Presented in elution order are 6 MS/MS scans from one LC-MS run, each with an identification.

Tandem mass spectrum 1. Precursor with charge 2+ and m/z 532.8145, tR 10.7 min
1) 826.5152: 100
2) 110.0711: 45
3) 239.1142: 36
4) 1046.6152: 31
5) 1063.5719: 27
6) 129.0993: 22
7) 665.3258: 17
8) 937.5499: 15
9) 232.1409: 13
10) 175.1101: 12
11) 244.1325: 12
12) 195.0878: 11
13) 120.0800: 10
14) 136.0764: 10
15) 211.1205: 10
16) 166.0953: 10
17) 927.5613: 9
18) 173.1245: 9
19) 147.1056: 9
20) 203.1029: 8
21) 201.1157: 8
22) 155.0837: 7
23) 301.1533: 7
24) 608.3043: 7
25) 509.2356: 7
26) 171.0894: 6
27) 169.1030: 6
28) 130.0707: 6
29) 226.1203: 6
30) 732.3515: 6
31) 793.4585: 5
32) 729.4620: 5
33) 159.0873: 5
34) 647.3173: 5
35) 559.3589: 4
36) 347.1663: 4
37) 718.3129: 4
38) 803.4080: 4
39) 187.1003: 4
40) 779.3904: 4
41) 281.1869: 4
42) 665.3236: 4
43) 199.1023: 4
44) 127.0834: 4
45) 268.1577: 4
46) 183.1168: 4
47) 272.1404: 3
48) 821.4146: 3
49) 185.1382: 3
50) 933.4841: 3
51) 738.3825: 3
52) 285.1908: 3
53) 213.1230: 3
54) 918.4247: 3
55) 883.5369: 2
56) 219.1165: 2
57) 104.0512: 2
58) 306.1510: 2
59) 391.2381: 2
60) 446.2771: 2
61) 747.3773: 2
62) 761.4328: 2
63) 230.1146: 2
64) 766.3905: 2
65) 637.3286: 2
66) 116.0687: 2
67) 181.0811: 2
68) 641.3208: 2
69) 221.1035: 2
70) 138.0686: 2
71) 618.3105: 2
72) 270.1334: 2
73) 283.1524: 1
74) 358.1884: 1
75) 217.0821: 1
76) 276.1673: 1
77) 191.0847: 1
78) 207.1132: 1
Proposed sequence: HTPAVIALSR, probability 99%
PTMs: none
Molecular formula: C47H81N15O13
Measured neutral mass: 1063.614 Da
Stretches of unproven order: A4-V5, A7-R10
Peak labels:
446.28,y4
559.36,y5
729.46,y7
826.52,y8
927.56,y9
239.11,b2
221.10,b2-H2O
211.12,a2
110.07,H immonium

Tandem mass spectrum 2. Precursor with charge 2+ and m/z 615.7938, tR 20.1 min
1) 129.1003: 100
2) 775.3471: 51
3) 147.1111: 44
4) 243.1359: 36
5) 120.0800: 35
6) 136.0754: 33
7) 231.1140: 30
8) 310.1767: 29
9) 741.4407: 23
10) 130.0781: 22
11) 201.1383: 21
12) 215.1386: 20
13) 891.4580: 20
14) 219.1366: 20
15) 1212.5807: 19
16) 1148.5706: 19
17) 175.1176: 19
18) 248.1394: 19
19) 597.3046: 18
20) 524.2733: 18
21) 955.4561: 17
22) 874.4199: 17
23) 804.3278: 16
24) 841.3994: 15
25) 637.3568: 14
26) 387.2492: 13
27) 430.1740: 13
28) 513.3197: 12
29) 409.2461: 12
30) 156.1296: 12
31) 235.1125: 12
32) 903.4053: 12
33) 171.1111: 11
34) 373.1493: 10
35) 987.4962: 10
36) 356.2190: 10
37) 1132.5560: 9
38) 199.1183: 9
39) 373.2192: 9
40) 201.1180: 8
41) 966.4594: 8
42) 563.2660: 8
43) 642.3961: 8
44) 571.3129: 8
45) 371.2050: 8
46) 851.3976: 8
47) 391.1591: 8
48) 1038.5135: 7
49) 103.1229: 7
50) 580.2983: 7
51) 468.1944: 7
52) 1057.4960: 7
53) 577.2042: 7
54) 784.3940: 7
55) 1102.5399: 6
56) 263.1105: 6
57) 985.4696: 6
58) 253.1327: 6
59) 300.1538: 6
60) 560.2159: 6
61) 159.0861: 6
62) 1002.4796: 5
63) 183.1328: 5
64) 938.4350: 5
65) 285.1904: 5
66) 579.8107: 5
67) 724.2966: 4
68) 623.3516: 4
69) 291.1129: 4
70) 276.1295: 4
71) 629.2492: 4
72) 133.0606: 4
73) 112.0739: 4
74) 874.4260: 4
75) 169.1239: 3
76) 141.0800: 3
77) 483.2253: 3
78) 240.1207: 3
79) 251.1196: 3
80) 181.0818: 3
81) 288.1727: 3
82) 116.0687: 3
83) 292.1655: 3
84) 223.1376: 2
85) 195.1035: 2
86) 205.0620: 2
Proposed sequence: QFNGM[+15.9949]IDVYK, probability 99%
PTMs: oxidation on M5
Molecular formula: C55H83N13O17S
Measured neutral mass: 1229.573 Da
Stretches of unproven order: N3-G4
Peak labels:
147.11,y1
310.18,y2
409.25,y3
524.27,y4
637.36,y5
784.39,y6
955.46,y8
1102.54,y9
292.17,y2-H2O
891.46,y8-CH4SO
938.44,y8-NH3
373.15,b3-NH3
430.17,b4-NH3
577.20,b5-NH3
804.33,b7-H2O
903.41,b8-H2O
248.14,a2
120.08,F immonium
136.08,Y immonium

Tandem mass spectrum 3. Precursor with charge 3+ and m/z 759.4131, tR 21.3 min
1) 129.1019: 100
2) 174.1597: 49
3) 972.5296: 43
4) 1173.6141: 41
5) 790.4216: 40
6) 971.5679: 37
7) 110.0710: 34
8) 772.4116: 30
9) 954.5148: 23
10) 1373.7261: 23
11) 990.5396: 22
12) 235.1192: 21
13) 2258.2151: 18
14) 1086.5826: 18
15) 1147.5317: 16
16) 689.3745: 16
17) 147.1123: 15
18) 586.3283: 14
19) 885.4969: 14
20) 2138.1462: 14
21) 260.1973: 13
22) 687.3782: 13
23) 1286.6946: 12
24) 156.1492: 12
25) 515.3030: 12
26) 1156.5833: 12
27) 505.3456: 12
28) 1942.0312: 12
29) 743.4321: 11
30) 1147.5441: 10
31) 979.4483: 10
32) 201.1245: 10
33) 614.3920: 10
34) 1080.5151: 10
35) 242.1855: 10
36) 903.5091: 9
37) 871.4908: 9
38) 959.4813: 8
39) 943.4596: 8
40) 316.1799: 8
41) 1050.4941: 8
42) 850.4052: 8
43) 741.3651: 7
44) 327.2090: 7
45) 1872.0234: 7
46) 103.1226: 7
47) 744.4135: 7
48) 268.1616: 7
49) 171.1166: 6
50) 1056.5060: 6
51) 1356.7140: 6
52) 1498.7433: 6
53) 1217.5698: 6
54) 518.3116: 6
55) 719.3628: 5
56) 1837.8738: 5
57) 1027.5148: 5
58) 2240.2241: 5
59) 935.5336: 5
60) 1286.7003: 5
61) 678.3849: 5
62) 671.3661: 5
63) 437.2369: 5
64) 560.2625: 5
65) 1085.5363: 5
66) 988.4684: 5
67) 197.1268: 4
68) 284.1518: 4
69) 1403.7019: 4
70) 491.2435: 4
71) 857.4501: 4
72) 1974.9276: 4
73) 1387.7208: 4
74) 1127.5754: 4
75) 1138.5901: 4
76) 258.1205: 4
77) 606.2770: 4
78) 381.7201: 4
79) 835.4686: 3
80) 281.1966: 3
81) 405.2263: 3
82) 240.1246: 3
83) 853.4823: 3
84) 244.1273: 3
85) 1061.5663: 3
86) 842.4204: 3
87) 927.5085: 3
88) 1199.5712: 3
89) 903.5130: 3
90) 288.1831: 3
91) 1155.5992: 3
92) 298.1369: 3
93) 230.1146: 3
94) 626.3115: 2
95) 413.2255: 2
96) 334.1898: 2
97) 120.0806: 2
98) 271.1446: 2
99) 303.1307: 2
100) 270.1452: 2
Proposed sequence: HPVALGNTLSISNTQEKPELK, probability 99%
PTMs: none
Molecular formula: C99H166N28O33
Measured neutral mass: 2275.217 Da
Stretches of unproven order: H1-P2, G6-N7, K17-E19
Peak labels:
147.11,y1
260.20,y2
614.39,y5
743.43,y6
871.49,y7
972.53,y8
1086.58,y9
1173.61,y10
1286.69,y11
1373.73,y12
687.38,y12++
1872.02,y17
235.12,b2
334.19,b3
405.23,b4
518.31,b5
689.37,b7
790.42,b8
903.51,b9
990.54,b10
129.10,y1-H2O
242.19,y2-H2O
853.48,y7-H2O
1155.60,y10-H2O
1156.58,y10-NH3
1356.71,y12-NH3
927.51,y17-H2O++
1061.57,y20-NH3++
316.18,b3-H2O
671.37,b7-H2O
772.41,b8-H2O
885.50,b9-H2O
1387.72,b14-H2O
201.12,internal-LS
230.11,internal-TQ
303.13,internal-SNT
110.07,H immonium

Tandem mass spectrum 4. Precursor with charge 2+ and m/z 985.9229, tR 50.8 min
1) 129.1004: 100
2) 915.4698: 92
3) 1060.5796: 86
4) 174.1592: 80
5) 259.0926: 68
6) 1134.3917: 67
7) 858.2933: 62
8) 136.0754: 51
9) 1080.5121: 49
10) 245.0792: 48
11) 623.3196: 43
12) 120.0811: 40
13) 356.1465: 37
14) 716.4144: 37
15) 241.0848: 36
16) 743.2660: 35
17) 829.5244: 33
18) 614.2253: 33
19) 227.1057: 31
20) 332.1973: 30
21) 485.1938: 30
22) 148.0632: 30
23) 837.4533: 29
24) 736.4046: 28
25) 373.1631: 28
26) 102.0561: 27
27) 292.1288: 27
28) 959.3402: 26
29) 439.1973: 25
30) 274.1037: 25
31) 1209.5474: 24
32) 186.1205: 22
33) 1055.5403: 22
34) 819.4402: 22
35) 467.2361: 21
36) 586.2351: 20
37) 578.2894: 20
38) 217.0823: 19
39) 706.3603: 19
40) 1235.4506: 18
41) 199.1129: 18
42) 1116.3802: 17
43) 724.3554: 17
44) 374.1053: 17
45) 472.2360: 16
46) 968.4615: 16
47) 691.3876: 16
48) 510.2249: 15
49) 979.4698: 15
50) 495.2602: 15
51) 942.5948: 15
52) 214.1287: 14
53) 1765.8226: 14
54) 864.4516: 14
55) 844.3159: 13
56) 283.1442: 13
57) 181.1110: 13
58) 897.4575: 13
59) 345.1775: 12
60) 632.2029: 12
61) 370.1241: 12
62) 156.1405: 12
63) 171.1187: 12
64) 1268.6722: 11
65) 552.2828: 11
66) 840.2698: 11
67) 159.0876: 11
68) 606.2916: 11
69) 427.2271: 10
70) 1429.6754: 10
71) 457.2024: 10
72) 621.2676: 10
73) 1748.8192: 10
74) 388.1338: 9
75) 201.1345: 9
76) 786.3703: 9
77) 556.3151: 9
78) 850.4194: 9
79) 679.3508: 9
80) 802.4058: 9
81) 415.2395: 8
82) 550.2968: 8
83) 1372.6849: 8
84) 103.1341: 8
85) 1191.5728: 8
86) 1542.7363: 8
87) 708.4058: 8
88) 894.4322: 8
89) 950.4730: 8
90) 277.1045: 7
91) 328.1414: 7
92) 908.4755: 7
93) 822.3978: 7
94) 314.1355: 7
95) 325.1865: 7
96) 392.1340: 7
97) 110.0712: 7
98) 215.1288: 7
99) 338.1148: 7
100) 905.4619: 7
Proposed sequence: LAFYQITPEEEEEDEE, probability 99%
PTMs: none
Molecular formula: C86H123N17O36
Measured neutral mass: 1969.831 Da
Stretches of unproven order: L1-F3, P8-E13
Peak labels:
148.06,y1
277.10,y2
392.13,y3
1134.39,y9
1235.45,y10
332.20,b3
495.26,b4
623.32,b5
736.40,b6
837.45,b7
259.09,y2-H2O
632.20,y5-H2O
1116.38,y9-H2O
606.29,b5-NH3
819.44,b7-H2O
708.41,a6
356.15,internal-PEE
370.12,internal-EEE-H2O
388.13,internal-EEE
439.20,internal-FYQ
552.28,internal-FYQI
102.06,E immonium
120.08,F immonium
136.08,Y immonium

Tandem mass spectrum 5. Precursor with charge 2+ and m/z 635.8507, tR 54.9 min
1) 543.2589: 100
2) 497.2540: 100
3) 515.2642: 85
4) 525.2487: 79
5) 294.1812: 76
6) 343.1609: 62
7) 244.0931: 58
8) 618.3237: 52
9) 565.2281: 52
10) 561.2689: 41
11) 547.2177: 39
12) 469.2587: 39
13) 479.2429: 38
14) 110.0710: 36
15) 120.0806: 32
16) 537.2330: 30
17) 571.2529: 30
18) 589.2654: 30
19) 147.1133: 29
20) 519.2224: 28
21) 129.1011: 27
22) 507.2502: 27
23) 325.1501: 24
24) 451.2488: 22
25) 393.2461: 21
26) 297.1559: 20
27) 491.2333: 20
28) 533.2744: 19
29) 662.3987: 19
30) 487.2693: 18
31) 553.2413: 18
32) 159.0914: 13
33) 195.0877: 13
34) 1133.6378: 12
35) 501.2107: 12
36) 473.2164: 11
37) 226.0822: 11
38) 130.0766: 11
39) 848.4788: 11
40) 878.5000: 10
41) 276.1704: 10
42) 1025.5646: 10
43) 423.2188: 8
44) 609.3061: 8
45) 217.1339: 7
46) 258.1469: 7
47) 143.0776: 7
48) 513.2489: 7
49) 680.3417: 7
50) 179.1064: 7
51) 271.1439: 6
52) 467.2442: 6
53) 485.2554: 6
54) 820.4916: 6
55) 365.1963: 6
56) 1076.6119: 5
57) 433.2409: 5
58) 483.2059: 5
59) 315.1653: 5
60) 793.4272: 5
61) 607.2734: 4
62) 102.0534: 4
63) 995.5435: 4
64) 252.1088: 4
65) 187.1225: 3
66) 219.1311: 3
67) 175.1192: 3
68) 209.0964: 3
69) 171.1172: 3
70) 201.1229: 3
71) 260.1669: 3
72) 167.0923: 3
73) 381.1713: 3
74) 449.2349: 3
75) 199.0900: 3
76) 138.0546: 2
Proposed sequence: HGGILLAWFEK, probability 90%
PTMs: none
Molecular formula: C62H91N15O14
Measured neutral mass: 1269.687 Da
Stretches of unproven order: none
Peak labels:
147.11,y1
423.22,y3
609.31,y4
680.34,y5
793.43,y6
1076.61,y9
1133.64,y10
195.09,b2
252.11,b3
365.20,b4
662.40,b7
848.48,b8
995.54,b9
129.10,y1-H2O
258.15,y2-H2O
167.09,a2
110.07,H immonium
120.08,F immonium
159.09,W immonium

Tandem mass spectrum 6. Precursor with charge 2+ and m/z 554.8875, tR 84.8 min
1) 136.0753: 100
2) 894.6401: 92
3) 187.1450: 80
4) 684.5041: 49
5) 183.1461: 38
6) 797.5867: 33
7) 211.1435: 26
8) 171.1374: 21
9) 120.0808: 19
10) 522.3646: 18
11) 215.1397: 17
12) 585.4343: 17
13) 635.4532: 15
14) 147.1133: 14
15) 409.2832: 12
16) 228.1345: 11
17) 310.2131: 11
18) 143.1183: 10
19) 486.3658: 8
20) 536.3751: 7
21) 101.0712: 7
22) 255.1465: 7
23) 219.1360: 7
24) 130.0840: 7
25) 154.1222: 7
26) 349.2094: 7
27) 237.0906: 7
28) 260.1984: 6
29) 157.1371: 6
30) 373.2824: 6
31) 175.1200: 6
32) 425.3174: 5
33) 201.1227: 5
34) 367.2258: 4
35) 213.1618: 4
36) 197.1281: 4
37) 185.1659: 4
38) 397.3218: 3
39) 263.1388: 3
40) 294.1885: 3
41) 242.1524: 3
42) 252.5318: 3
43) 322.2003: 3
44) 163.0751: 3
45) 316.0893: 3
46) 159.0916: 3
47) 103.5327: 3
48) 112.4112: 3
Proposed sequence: TLPLVVLLLK, probability 99%
PTMs: none
Molecular formula: C55H101N11O12
Measured neutral mass: 1107.760 Da
Stretches of unproven order: T1-L2
Peak labels:
147.11,y1
260.20,y2
373.28,y3
486.37,y4
585.43,y5
684.50,y6
797.59,y7
894.64,y8
215.14,b2
197.13,b2-H2O
187.15,a2
185.17,internal-LV-CO
211.14,internal-LP
213.16,internal-LV
310.21,internal-PLV
409.28,internal-PLVV
522.36,internal-PLVVL
635.45,internal-PLVVLL

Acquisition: Proteolysis was carried out with trypsin.